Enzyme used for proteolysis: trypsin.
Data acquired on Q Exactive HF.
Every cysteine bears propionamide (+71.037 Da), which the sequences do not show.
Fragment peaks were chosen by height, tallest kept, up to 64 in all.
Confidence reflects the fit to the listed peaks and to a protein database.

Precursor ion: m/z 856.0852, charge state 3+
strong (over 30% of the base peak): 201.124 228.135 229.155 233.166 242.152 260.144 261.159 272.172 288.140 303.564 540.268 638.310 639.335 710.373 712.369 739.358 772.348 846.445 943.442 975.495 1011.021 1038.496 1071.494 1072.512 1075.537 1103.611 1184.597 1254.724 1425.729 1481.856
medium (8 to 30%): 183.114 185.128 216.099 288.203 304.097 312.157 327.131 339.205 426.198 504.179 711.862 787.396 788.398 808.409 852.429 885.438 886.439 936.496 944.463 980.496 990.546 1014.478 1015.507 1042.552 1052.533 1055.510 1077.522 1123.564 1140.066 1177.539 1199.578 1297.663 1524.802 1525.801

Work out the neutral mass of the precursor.
Applying (m/z − 1.00728) × 3 yields 2565.234 Da.

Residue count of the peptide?
It contains 22 residues.

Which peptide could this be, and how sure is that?
ICEEAPDNVVQLLGELMNQSHR
Chance of being right: 0.99

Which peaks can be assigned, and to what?
772.35 y6; 885.44 y7; 1014.48 y8; 1071.49 y9; 1184.60 y10; 1297.66 y11; 1425.73 y12; 1524.80 y13; 975.50 y17++; 1011.02 y18++; 1075.54 y19++; 1140.07 y20++; 288.14 b2; 312.16 y5-H2O++; 260.14 a2; 327.13 PDN internal; 426.20 PDNV internal; 504.18 CEEA internal; 886.44 y7 13C; 1525.80 y13 13C

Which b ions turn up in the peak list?
b2.